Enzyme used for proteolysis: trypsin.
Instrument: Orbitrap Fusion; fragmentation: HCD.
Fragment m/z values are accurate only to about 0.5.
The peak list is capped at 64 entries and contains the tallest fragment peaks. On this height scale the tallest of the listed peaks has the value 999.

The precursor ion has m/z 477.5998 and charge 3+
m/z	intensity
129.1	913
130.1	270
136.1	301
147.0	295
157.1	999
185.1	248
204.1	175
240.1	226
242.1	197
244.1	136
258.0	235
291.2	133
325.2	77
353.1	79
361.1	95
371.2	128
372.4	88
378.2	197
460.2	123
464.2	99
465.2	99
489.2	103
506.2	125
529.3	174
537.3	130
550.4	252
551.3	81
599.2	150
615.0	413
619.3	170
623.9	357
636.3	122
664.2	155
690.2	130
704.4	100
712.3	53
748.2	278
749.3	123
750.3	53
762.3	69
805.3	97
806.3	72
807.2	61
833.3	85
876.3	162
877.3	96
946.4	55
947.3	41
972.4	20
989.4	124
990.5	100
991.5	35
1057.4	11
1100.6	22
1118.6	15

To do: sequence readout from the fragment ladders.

The precursor at m/z 477.5998, charge 3+, has a neutral mass of 1429.778 Da.

The y series goes from the C-terminus, and its starting value is water plus a proton (19.018):
y1 147.0: +128.0 = K/Q
y2 204.1: +57.1 = G
y3 291.2: +87.1 = S
y4 378.2: +87.0 = S
y5 506.2: +128.0 = K/Q
y6 619.3: +113.1 = L/I
y7 748.2: +128.9 = E
y8 876.3: +128.1 = K/Q
y9 989.4: +113.1 = L/I
Delta (MH+ - last y): 441.4 = a stretch that the mass alone does not identify

Partial sequence: [gap 441.4]L(K/Q)EL(K/Q)SSG(K/Q). Mass does not tell L from I, so L stands for either.

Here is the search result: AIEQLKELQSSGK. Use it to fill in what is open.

- AIEQ: calculated 441.222, observed 441.4
The whole peptide comes to 1429.778 Da, against 1429.778 measured.

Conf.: 0.99
Fragment annotation: 129.1 [y1-H2O]; 147.0 [y1]; 157.1 [a2]; 185.1 [b2]; 204.1 [y2]; 291.2 [y3]; 361.1 [y4-NH3]; 378.2 [y4]; 489.2 [y5-NH3]; 506.2 [y5]; 537.3 [b5-H2O]; 550.4 [y10-H2O²⁺]; 619.3 [y6]; 623.9 [y11²⁺]; 748.2 [y7]; 749.3 [y7+i]; 876.3 [y8]; 877.3 [y8+i]; 989.4 [y9]; 990.5 [y9+i]; 1100.6 [y10-NH3]